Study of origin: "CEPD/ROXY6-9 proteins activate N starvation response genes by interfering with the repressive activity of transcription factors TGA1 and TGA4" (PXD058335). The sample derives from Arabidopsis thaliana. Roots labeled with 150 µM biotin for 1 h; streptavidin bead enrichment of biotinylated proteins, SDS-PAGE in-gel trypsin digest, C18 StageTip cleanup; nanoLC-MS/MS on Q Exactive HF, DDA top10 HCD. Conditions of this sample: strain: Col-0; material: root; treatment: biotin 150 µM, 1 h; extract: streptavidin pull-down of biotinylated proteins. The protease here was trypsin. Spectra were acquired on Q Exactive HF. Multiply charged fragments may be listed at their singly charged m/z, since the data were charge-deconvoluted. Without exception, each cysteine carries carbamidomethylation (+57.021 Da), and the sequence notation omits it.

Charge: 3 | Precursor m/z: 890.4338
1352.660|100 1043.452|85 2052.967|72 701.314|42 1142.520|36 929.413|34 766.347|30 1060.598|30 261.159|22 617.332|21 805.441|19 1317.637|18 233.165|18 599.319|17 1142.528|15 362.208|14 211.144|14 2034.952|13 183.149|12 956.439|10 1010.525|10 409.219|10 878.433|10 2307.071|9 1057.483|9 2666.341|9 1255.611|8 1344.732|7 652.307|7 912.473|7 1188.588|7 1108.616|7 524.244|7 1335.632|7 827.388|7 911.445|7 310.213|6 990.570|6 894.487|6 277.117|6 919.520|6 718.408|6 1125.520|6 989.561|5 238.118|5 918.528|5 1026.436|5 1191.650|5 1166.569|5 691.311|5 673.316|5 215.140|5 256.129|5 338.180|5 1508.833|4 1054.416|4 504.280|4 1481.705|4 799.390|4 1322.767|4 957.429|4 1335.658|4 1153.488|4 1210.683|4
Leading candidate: FITPSAPPTFEEPLVNYNQDAYR [0.99]
Elemental formula: C123H177N29O38
Calculated monoisotopic mass: 2668.2809 Da
Precursor error: -0.5 ppm
Bond coverage: 15 of 22
Measured neutral mass: 2668.280 Da
Stretches of unproven order: F1-I2, P4-A6, P7-T9, F10-E11, Y22-R23
Interpreted peaks: 183.149: int. PL-CO, 211.144: int. PL, 215.140: int. IT, 233.165: a2, 238.118: int. PSA-H2O, 256.129: int. PSA, 261.159: b2, 277.117: int. FE, 310.213: int. PLV, 338.180: y2, 362.208: b3, 409.219: y3, 524.244: y4, 599.319: b6-H2O, 617.332: b6, 652.307: y5, 701.314: int. PPTFEE, 766.347: y6, 912.473: b9, 929.413: y7, 1026.436: y8-NH3, 1043.452: y8, 1142.520: y9, 1188.588: b11, 1255.611: y10, 1317.637: b12, 1335.632: y11-NH3, 1352.660: y11, 1481.705: y12, 2034.952: y17-H2O, 2052.967: y17